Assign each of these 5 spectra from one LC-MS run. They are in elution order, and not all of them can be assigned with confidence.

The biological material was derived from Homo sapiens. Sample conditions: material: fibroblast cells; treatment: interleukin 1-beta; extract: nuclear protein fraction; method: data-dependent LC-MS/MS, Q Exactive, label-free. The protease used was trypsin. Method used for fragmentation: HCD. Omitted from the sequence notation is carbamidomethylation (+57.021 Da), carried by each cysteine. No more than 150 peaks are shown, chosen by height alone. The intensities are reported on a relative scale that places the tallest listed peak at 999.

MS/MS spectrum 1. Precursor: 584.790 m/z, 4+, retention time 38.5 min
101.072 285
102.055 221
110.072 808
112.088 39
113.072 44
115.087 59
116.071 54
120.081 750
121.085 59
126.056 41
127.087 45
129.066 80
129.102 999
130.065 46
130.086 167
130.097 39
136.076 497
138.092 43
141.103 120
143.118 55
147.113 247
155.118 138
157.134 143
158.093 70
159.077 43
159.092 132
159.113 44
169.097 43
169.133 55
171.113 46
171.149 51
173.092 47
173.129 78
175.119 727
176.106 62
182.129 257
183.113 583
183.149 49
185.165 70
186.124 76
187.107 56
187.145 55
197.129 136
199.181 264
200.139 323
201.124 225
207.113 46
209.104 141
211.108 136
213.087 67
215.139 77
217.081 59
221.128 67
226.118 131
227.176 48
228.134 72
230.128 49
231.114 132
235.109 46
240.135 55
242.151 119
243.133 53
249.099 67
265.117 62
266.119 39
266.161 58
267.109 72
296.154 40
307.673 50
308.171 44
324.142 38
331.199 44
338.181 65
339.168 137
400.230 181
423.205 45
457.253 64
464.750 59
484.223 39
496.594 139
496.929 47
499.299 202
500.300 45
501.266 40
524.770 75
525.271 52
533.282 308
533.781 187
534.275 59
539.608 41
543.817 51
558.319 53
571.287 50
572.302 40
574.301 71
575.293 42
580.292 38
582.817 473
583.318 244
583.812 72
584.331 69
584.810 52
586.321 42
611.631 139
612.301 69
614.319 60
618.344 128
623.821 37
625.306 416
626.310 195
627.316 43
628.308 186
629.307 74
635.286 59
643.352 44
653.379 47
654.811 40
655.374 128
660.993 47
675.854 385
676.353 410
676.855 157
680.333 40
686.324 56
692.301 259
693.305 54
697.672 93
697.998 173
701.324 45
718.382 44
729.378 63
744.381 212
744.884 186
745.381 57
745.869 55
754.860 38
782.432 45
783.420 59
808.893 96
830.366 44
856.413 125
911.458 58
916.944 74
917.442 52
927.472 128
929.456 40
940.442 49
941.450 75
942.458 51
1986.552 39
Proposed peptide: QVQFSEEHWVHESGRPVQR at M+1
Estimated probability: 90%
Neutral mass: 2335.131 Da (M+1 peak)
Order not shown by the fragments: Q1-V2, Q3-F4, S5-E6, S13-R15, P16-Q18
Peak labels: 110.072 = imm(H), 120.081 = imm(F), 175.119 = y(1), 582.817 = y(10) 2+, 676.353 = y(11) 2+ 13C, 675.854 = y(11) 2+, 200.139 = a(2), 533.282 = y(9) 2+, 101.072 = a(1), 583.318 = y(10) 2+ 13C, 102.055 = imm(E), 744.381 = y(12) 2+, 499.299 = y(4), 533.781 = y(9) 2+ 13C, 744.884 = y(12) 2+ 13C, 400.230 = y(7) 2+, 676.855 = y(11) 2+ 13C2, 496.594 = y(12) 3+, 611.631 = y(15) 3+, 339.168 = b(3)-NH3, 211.108 = b(2)-NH3, 159.092 = imm(W), 524.770 = y(9)-NH3 2+, 916.944 = y(15) 2+, 228.134 = b(2), 574.301 = y(10)-NH3 2+, 158.093 = y(1)-NH3, 338.181 = b(3)-H2O, 464.750 = y(8) 2+, 121.085 = imm(F) 13C, 745.381 = y(12) 2+ 13C2, 917.442 = y(15) 2+ 13C, 525.271 = y(9)-NH3 2+ 13C, 496.929 = y(12) 3+ 13C, 500.300 = y(4) 13C, 701.324 = b(6)-H2O, 782.432 = y(7)-NH3, 830.366 = b(7)-H2O, 539.608 = y(13) 3+, 112.088 = imm(R-NH3)

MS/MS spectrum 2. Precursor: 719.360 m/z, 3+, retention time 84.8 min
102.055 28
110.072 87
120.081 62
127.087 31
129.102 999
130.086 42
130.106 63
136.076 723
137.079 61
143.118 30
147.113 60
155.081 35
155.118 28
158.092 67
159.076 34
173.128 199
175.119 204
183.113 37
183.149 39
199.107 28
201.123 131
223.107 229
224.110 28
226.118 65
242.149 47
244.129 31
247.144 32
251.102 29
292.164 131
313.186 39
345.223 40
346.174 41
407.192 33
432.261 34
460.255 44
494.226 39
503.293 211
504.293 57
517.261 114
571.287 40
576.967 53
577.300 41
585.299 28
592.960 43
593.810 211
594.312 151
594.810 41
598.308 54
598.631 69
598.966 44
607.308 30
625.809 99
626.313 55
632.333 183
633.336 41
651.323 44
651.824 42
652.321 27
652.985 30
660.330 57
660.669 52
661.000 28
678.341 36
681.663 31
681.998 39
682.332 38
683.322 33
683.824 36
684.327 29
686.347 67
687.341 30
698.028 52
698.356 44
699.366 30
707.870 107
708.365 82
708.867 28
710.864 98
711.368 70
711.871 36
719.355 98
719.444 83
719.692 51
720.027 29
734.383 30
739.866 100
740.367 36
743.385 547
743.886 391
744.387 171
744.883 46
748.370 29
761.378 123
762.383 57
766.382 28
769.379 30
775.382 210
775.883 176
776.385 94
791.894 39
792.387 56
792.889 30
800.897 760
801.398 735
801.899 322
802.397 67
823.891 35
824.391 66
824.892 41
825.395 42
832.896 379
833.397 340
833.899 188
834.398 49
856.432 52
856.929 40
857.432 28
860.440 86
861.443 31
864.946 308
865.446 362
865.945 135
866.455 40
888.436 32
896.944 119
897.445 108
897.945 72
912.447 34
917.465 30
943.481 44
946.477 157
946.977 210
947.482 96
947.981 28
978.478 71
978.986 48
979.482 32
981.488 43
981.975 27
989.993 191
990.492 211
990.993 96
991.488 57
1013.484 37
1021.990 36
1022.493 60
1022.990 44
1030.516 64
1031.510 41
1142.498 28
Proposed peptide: ISYKDALDRSM[+15.9949]VEEGTGLR
Estimated probability: 99%
Neutral mass: 2155.058 Da
Order not shown by the fragments: R9-M11, G15-T16, G17-L18
Peak labels: 800.897 = y(15)-CH4SO 2+, 801.398 = y(15)-CH4SO 2+ 13C, 136.076 = imm(Y), 743.385 = y(14)-CH4SO 2+, 743.886 = y(14)-CH4SO 2+ 13C, 832.896 = y(15) 2+, 865.446 = y(16)-CH4SO 2+ 13C, 833.397 = y(15) 2+ 13C, 801.899 = y(15)-CH4SO 2+ 13C2, 864.946 = y(16)-CH4SO 2+, 990.492 = y(18)-CH4SO 2+ 13C, 503.293 = y(5), 593.810 = y(11)-CH4SO 2+, 946.977 = y(17)-CH4SO 2+ 13C, 775.382 = y(14) 2+, 175.119 = y(1), 173.128 = a(2), 989.993 = y(18)-CH4SO 2+, 833.899 = y(15) 2+ 13C2, 632.333 = y(6), 775.883 = y(14) 2+ 13C, 744.387 = y(14)-CH4SO 2+ 13C2, 946.477 = y(17)-CH4SO 2+, 594.312 = y(11)-CH4SO 2+ 13C, 865.945 = y(16)-CH4SO 2+ 13C2, 201.123 = b(2), 761.378 = y(7), 896.944 = y(16) 2+, 897.445 = y(16) 2+ 13C, 707.870 = y(13)-CH4SO 2+, 739.866 = y(13) 2+, 625.809 = y(11) 2+, 719.355 = p 3+, 990.993 = y(18)-CH4SO 2+ 13C2, 947.482 = y(17)-CH4SO 2+ 13C2, 776.385 = y(14) 2+ 13C2, 860.440 = y(8), 708.365 = y(13)-CH4SO 2+ 13C, 897.945 = y(16) 2+ 13C2, 978.478 = y(17) 2+, 158.092 = y(1)-NH3, 802.397 = y(15)-CH4SO 2+ 13C3, 824.391 = y(15)-NH3 2+, 1030.516 = y(10)-CH4SO, 137.079 = imm(Y) 13C, 1022.493 = y(18) 2+ 13C, 504.293 = y(5) 13C, 991.488 = y(18)-CH4SO 2+ 13C3, 762.383 = y(7) 13C, 660.330 = b(6)-H2O, 626.313 = y(11) 2+ 13C, 698.028 = p-CH4SO 3+, 719.692 = p 3+ 13C, 834.398 = y(15) 2+ 13C3, 978.986 = y(17) 2+ 13C, 744.883 = y(14)-CH4SO 2+ 13C3, 1022.990 = y(18) 2+ 13C2, 651.323 = y(12)-CH4SO 2+, 943.481 = y(9)-CH4SO, 698.356 = p-CH4SO 3+ 13C, 651.824 = y(12)-CH4SO 2+ 13C, 825.395 = y(15)-NH3 2+ 13C2, 346.174 = b(3)-H2O, 594.810 = y(11)-CH4SO 2+ 13C2, 1031.510 = y(10)-CH4SO 13C, 633.336 = y(6) 13C, 824.892 = y(15)-NH3 2+ 13C, 345.223 = y(3), 494.226 = internal SYKD, 681.998 = y(18) 3+ 13C, 682.332 = y(18) 3+ 13C2, 183.113 = b(2)-H2O, 1013.484 = y(18)-NH3 2+, 740.367 = y(13) 2+ 13C, 683.824 = y(12) 2+ 13C, 1021.990 = y(18) 2+, 678.341 = b(6), 823.891 = y(15)-H2O 2+, 683.322 = y(12) 2+, 407.192 = internal YKD, 888.436 = b(8)-H2O, 979.482 = y(17) 2+ 13C2, 861.443 = y(8) 13C, 681.663 = y(18) 3+, 607.308 = b(5), 684.327 = y(12) 2+ 13C2, 720.027 = p 3+ 13C2, 102.055 = imm(E), 947.981 = y(17)-CH4SO 2+ 13C3, 766.382 = y(14)-H2O 2+, 708.867 = y(13)-CH4SO 2+ 13C2, 652.321 = y(12)-CH4SO 2+ 13C2

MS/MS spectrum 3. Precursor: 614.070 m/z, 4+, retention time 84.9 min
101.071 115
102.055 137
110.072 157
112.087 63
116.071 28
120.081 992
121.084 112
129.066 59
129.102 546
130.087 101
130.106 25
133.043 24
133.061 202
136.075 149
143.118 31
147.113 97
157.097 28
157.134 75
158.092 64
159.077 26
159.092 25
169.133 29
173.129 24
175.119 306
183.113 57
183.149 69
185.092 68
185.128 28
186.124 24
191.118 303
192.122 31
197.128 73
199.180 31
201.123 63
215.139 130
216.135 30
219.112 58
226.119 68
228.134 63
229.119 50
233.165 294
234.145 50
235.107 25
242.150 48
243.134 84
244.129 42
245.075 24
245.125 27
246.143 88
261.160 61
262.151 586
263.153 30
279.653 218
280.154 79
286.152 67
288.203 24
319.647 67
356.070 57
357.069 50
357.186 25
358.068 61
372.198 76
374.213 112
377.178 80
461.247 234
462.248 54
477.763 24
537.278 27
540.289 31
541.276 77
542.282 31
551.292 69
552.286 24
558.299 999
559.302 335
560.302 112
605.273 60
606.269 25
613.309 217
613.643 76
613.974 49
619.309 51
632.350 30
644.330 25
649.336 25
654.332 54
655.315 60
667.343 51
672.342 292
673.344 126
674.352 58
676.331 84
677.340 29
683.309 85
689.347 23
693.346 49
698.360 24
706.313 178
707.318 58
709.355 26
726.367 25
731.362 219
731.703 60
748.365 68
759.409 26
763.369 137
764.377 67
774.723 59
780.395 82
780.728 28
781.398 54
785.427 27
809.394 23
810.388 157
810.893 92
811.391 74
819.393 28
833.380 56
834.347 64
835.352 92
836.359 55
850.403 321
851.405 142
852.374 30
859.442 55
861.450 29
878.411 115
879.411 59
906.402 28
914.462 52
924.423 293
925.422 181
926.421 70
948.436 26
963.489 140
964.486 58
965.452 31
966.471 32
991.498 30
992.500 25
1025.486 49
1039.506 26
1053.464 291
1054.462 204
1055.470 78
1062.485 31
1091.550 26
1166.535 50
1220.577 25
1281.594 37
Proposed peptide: IFSQRPFDKLEQLSSGNKDSR at M+1
Estimated probability: 90%
Neutral mass: 2452.251 Da (M+1 peak)
Order not shown by the fragments: S3-R5, P6-D8, N17-K18
Peak labels: 120.081 = imm(F), 262.151 = y(2), 850.403 = y(8), 175.119 = y(1), 233.165 = a(2), 731.362 = y(19) 3+, 851.405 = y(8) 13C, 963.489 = y(9), 102.055 = imm(E), 763.369 = y(7), 101.071 = imm(Q), 121.084 = imm(F) 13C, 676.331 = y(6), 780.395 = y(20) 3+, 377.178 = y(3), 372.198 = internal SQR, 551.292 = b(9)-H2O 2+, 226.119 = y(6) 3+, 764.377 = y(7) 13C, 158.092 = y(1)-NH3, 112.087 = imm(R-NH3), 261.160 = b(2), 964.486 = y(9) 13C, 833.380 = y(8)-NH3, 859.442 = b(7)-NH3, 667.343 = y(12) 2+, 619.309 = y(5), 632.350 = b(5), 263.153 = y(2) 13C, 991.498 = b(8), 677.340 = y(6) 13C, 780.728 = y(20) 3+ 13C, 245.125 = y(2)-NH3, 537.278 = y(10)-H2O 2+, 1091.550 = y(10), 1220.577 = y(11), 992.500 = b(8) 13C

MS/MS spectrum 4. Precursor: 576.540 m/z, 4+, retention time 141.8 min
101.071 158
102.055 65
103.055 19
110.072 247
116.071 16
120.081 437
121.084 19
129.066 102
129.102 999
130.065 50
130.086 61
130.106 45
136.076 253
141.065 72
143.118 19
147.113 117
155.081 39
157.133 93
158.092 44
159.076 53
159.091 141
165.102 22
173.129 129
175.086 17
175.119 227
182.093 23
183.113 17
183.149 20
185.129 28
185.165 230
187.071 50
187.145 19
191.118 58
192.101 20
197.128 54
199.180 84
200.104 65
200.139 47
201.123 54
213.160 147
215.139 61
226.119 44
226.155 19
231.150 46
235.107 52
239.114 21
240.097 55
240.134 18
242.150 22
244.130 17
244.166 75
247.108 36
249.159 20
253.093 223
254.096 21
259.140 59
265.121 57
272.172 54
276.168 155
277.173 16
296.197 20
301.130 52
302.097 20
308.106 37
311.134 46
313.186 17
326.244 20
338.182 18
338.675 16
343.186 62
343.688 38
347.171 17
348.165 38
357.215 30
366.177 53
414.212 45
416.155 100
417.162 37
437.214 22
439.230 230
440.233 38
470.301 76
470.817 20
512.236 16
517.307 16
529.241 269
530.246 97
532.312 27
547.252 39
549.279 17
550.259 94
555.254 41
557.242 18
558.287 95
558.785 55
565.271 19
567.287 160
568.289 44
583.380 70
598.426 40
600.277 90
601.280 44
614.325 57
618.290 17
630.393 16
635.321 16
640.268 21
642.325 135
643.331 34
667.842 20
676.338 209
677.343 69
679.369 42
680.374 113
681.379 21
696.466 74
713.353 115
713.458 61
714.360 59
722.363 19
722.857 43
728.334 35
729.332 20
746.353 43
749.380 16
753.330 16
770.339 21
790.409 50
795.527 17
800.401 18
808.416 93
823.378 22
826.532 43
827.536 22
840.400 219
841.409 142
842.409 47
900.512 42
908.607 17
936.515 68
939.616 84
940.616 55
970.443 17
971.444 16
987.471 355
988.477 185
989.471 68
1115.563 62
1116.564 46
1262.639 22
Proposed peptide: LYHDIAQQAFKFCLQYTR at M+1
Estimated probability: 65%
Also possible: LYHDIAQ[+0.9840]QAFKFCLQYTR, 15%; LYHDIAQQ[+0.9840]AFKFCLQYTR, 10%
Neutral mass: 2302.131 Da (M+1 peak)
Peak labels, taking the likeliest candidate: 120.081 = imm(F), 987.471 = y(7), 529.241 = b(4), 136.076 = imm(Y), 110.072 = imm(H), 439.230 = y(3), 175.119 = y(1), 253.093 = internal HD, 840.400 = y(6), 676.338 = b(16) 3+, 988.477 = y(7) 13C, 567.287 = y(4), 101.071 = imm(Q), 276.168 = y(2), 841.409 = y(6) 13C, 642.325 = b(5), 713.353 = b(6), 680.374 = y(5), 416.155 = internal YHD, 530.246 = b(4) 13C, 558.287 = y(8) 2+, 550.259 = y(4)-NH3, 157.133 = internal IA-CO, 989.471 = y(7) 13C2, 200.104 = internal AQ, 1115.563 = y(8), 259.140 = b(2)-H2O, 714.360 = b(6) 13C, 614.325 = a(5), 265.121 = b(4) 2+, 558.785 = y(8) 2+ 13C, 366.177 = internal HDI, 301.130 = internal YH, 842.409 = y(6) 13C2, 1116.564 = y(8) 13C, 414.212 = b(3), 158.092 = y(1)-NH3, 568.289 = y(4) 13C, 722.857 = y(11)-NH3 2+, 440.233 = y(3) 13C, 417.162 = internal YHD 13C, 308.106 = internal FC, 643.331 = b(5) 13C, 185.129 = internal IA, 1262.639 = y(9), 242.150 = internal LQ, 437.214 = internal HDIA, 823.378 = y(6)-NH3, 254.096 = internal HD 13C, 681.379 = y(5) 13C, 249.159 = a(2), 121.084 = imm(F) 13C, 722.363 = y(11)-H2O 2+, 549.279 = y(4)-H2O, 313.186 = internal IAQ, 347.171 = internal QAF, 970.443 = y(7)-NH3, 971.444 = y(7)-NH3 13C, 277.173 = y(2) 13C

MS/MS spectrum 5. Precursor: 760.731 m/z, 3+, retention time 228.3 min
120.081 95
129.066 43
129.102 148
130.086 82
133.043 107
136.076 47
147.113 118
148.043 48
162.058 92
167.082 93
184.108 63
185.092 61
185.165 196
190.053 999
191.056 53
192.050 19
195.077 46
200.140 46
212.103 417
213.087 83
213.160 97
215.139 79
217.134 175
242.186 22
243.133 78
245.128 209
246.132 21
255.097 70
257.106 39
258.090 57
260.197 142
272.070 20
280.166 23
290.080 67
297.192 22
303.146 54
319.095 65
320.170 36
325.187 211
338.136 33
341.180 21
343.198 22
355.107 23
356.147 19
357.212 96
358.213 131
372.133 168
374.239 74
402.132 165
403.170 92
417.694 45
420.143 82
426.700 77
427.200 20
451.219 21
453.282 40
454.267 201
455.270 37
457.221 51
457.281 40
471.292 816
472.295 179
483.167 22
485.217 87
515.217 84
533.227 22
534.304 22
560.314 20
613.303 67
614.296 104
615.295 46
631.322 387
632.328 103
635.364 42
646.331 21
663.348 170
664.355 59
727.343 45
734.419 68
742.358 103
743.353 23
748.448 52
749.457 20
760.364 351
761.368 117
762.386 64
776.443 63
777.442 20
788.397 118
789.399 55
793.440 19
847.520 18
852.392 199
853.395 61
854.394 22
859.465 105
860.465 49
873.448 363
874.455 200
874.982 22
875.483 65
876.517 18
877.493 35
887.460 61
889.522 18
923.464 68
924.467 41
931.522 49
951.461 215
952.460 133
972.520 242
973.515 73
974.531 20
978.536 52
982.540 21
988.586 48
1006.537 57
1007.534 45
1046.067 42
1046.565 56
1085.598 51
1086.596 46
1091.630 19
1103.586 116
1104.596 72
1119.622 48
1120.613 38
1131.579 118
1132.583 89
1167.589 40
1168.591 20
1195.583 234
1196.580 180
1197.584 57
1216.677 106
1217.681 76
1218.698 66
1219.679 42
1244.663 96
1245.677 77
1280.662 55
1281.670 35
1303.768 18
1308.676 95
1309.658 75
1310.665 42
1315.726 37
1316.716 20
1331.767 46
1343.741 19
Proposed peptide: [+42.0106]-M[+15.9949]ETLYRVPFLVLECPNLK
Estimated probability: 99%
Neutral mass: 2279.171 Da
Order not shown by the fragments: Y5-R6, P8-F9, L12-E13
Peak labels: 190.053 = b(1), 471.292 = y(4), 212.103 = internal PN, 631.322 = y(5), 873.448 = y(7), 972.520 = y(8), 1195.583 = b(9), 951.461 = b(7), 325.187 = internal PNL, 245.128 = internal PF, 454.267 = y(4)-NH3, 874.455 = y(7) 13C, 852.392 = b(6), 185.165 = internal LV-CO, 1196.580 = b(9) 13C, 472.295 = y(4) 13C, 217.134 = internal PF-CO, 372.133 = internal CPN, 402.132 = b(3)-H2O, 129.102 = y(1)-H2O, 260.197 = y(2), 952.460 = b(7) 13C, 358.213 = internal PFL, 1131.579 = b(9)-CH4SO, 788.397 = b(6)-CH4SO, 147.113 = y(1), 133.043 = imm(C(cam)), 614.296 = y(5)-NH3, 632.328 = y(5) 13C, 742.358 = y(6)-H2O, 213.160 = internal LV, 1244.663 = b(10)-CH4SO, 357.212 = y(3)-NH3, 1308.676 = b(10), 120.081 = imm(F), 162.058 = a(1), 1132.583 = b(9)-CH4SO 13C, 485.217 = internal CPNL, 515.217 = b(4)-H2O, 420.143 = b(3), 130.086 = y(1)-NH3, 215.139 = internal TL, 243.133 = internal LE, 426.700 = b(6) 2+, 1245.677 = b(10)-CH4SO 13C, 374.239 = y(3), 973.515 = y(8) 13C, 255.097 = b(2)-CH4SO, 923.464 = a(7), 290.080 = internal EC, 319.095 = b(2), 184.108 = internal PN-CO, 853.395 = b(6) 13C, 887.460 = b(7)-CH4SO, 258.090 = internal CP, 1197.584 = b(9) 13C2, 1046.565 = y(17) 2+ 13C, 789.399 = b(6)-CH4SO 13C, 1280.662 = a(10), 191.056 = b(1) 13C, 1085.598 = y(9), 136.076 = imm(Y), 1086.596 = y(9) 13C, 615.295 = y(5)-NH3 13C, 417.694 = b(6)-H2O 2+, 1046.067 = y(17) 2+, 924.467 = a(7) 13C, 457.281 = internal VPFL, 1167.589 = a(9), 453.282 = y(4)-H2O, 455.270 = y(4)-NH3 13C, 320.170 = internal YR, 1281.670 = a(10) 13C, 242.186 = y(2)-H2O, 533.227 = b(4), 534.304 = y(9)-H2O 2+, 854.394 = b(6) 13C2, 246.132 = internal PF 13C, 427.200 = b(6) 2+ 13C, 272.070 = internal EC-H2O, 1168.591 = a(9) 13C, 356.147 = b(3)-CH4SO, 1343.741 = b(11)-CH4SO